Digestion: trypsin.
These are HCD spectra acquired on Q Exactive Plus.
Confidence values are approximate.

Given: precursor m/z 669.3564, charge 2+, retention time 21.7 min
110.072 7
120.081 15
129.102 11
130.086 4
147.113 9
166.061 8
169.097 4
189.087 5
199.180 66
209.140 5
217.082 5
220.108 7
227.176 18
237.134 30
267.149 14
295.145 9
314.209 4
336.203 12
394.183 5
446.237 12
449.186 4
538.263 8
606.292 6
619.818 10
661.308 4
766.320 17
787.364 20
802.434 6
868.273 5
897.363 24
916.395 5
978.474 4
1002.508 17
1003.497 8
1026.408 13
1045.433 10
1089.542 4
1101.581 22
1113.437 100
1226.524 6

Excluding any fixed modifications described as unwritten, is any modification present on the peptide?
The answer is no.

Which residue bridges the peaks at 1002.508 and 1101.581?
The spacing comes out at 99.073. That corresponds to valine (V), residue mass 99.068.

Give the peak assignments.
147.113 [y1 +K] | 802.434 [y8] | 1002.508 [y10 +AE] | 1101.581 [y11 +V] | 619.818 [y12++ +H] | 237.134 [b2 +VH] | 336.203 [b3 +V] | 978.474 [b9] | 129.102 [y1-H2O] | 130.086 [y1-NH3] | 209.140 [a2] | 110.072 [immonium H]

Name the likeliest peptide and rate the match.
VHVAEALEEAAAK
Chance of being right: 0.99

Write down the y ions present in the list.
y1, y8, y10, y11 and y12.

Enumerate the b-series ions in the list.
b2, b3 and b9.

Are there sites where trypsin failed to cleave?
The peptide contains none.

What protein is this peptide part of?
DNA-binding protein REPIN1 (REPIN1, Q9BWE0), residues 198 to 210.